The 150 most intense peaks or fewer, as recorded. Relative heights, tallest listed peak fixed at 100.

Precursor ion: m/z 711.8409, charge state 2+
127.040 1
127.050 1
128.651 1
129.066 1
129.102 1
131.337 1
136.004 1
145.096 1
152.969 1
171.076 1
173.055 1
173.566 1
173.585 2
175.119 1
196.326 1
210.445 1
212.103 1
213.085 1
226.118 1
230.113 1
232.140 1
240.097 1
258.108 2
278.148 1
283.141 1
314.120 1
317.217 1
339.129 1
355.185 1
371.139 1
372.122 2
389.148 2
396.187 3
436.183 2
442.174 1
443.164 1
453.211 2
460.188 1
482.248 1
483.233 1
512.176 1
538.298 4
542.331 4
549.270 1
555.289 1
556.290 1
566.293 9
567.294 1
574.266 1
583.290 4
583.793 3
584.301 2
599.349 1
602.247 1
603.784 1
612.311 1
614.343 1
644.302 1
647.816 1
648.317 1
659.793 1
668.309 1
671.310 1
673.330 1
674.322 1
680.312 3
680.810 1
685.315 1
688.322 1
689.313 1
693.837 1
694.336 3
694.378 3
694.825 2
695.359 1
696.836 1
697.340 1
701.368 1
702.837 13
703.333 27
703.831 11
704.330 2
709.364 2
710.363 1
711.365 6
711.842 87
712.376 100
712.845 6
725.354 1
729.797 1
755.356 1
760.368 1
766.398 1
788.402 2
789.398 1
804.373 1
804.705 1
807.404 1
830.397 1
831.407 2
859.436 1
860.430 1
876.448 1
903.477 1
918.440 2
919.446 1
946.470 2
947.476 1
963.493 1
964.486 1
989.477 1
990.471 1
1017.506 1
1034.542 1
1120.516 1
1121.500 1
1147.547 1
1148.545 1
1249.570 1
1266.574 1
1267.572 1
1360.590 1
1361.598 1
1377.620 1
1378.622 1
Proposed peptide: QEMALTC[Methylthio]EKPVK
Probability correct: 90%
Alternatives: n/a
Modifications: methylthio (MMTS) blocking on C7; Monoisotopic mass: 1421.6717 Da; Intensity explained: 44%; Backbone bonds with an ion: 5 of 11; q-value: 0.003; Protein match: Multimerin-1 (Mmrn1, B2RPV6); Observed mass: 1421.667 Da
Assigned peaks: 129.102 y1-H2O; 230.113 a2; 240.097 b2-H2O; 258.108 b2; 371.139 b3-H2O; 372.122 b3-NH3; 389.148 b3; 442.174 b4-H2O; 443.164 b4-NH3; 460.188 b4; 482.248 y8^2; 583.290 y10^2; 583.793 y10^2 13C; 647.816 y11^2; 648.317 y11^2 13C; 674.322 b6; 702.837 p-H2O^2; 703.333 p-NH3^2; 703.831 p-NH3^2 13C; 704.330 p-NH3^2 13C2; 711.842 p^2; 946.470 y8-NH3; 947.476 y8-NH3 13C; 963.493 y8; 1017.506 y9-NH3; 1034.542 y9; 1147.547 y10-H2O; 1148.545 y10-NH3

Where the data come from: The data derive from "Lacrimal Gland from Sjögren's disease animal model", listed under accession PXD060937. The sample is from Mus musculus. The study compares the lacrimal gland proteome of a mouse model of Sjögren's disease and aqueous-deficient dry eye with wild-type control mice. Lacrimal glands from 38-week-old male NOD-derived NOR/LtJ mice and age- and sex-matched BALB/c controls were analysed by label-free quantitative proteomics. Conditions of this sample: material: lacrimal gland; strain: NOR/LtJ (NOD-derived); health: Sjögren's disease model (dry eye); time: 38 weeks of age; extract: urea lysate, S-Trap tryptic digest. The protease used was trypsin. Measured on Orbitrap Fusion ETD (HCD).